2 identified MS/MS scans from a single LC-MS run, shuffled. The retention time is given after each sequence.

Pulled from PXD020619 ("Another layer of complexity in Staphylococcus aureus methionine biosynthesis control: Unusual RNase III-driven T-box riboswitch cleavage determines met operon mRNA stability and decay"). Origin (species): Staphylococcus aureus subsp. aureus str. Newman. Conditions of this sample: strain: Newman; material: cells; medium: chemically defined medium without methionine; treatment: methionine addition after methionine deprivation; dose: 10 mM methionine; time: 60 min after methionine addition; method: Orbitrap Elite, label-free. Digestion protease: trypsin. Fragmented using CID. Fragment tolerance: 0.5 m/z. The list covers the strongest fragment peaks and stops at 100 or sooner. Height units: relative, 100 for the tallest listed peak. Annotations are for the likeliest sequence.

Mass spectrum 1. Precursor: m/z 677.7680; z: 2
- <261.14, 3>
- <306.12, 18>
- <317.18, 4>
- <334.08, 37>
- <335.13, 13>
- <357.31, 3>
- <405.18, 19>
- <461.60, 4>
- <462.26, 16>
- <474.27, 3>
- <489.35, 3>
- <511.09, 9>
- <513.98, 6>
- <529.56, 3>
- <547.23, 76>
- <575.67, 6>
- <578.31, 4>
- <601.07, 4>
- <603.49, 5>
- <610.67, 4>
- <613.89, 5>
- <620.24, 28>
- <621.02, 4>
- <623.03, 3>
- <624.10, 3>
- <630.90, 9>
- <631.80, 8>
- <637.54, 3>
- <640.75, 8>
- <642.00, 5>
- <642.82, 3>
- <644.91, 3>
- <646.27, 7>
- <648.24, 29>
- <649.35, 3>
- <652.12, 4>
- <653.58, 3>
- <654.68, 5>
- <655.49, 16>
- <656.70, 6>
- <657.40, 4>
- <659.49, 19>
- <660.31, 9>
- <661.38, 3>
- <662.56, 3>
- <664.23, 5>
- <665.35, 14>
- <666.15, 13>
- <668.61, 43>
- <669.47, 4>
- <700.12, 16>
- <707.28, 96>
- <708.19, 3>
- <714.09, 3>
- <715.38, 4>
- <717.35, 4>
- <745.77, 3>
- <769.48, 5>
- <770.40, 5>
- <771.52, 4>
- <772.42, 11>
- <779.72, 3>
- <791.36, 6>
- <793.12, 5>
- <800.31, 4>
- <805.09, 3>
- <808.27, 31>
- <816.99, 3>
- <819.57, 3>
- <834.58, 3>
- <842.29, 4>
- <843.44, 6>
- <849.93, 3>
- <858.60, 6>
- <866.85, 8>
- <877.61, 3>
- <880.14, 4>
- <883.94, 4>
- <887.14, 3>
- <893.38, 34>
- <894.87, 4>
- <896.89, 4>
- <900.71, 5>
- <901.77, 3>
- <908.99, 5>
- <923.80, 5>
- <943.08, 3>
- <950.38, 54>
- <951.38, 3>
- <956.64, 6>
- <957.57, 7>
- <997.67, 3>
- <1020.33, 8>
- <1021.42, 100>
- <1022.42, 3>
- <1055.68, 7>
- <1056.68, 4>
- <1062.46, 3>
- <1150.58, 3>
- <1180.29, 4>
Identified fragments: 335.13 is y2 +C(cam)R; 547.23 is y4 +PD; 707.28 is y5 +C(cam); 893.38 is y6 +W; 950.38 is y7 +G; 1021.42 is y8 +A; 511.09 is y8²⁺; 334.08 is b2 +(cam)-FE; 405.18 is b3 +A; 462.26 is b4 +G; 648.24 is b5 +W; 808.27 is b6 +C(cam); 1020.33 is b8 +PD; 306.12 is a2; 620.24 is a5; 668.61 is prec-H2O²⁺; 649.35 is b5 iso1; 708.19 is y5 iso1; 951.38 is y7 iso1; 1022.42 is y8 iso1
Match: (cam)-FEAGWC(cam)PDC(cam)R
Assignment confidence: 0.90
Eluted at 69.2 min

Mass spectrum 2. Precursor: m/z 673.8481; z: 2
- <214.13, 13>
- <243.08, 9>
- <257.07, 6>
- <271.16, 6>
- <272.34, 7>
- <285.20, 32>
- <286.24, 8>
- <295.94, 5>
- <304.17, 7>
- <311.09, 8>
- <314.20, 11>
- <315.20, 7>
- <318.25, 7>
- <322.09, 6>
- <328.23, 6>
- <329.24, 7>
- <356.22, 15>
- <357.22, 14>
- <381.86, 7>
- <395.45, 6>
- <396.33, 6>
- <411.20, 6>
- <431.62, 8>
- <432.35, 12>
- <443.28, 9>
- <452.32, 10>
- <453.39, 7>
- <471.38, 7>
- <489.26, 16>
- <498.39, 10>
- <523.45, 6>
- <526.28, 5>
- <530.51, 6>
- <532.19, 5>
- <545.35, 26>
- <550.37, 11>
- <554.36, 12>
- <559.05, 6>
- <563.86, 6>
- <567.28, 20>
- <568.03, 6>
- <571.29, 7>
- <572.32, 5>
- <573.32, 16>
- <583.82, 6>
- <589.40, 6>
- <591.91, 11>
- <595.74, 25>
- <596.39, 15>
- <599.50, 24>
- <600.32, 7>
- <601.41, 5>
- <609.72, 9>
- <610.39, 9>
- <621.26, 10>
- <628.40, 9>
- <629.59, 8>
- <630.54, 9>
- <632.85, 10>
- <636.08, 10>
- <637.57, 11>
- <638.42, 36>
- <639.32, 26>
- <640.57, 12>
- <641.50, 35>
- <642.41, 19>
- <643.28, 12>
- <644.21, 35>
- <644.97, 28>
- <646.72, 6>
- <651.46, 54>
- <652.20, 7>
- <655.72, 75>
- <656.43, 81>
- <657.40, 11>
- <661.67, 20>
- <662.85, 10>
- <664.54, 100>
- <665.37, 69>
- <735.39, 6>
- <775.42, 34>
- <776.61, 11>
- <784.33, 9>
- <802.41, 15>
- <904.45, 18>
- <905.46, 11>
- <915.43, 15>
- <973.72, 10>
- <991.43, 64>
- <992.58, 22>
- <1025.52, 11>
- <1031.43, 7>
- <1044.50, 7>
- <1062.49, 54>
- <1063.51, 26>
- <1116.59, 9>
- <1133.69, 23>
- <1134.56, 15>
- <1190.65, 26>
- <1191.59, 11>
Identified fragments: 304.17 is y2 +ER; 432.35 is y3 +K; 545.35 is y4 +L; 775.42 is y6 +TE; 904.45 is y7 +E; 991.43 is y8 +S; 1062.49 is y9 +A; 1133.69 is y10 +A; 567.28 is y10²⁺; 1190.65 is y11 +G; 214.13 is b2 +(cam)-VG; 285.20 is b3 +A; 356.22 is b4 +A; 443.28 is b5 +S; 572.32 is b6 +E; 802.41 is b8 +TE; 915.43 is b9 +L; 1044.50 is y9-H2O; 1116.59 is y10-NH3; 554.36 is b6-H2O; 784.33 is b8-H2O; 1025.52 is b10-H2O; 257.07 is a3; 328.23 is a4; 664.54 is prec-H2O²⁺; 776.61 is y6 iso1; 905.46 is y7 iso1; 992.58 is y8 iso1; 1063.51 is y9 iso1; 1134.56 is y10 iso1; 1191.59 is y11 iso1
Match: (cam)-VGAASETELKER
Assignment confidence: 0.90
Eluted at 20.5 min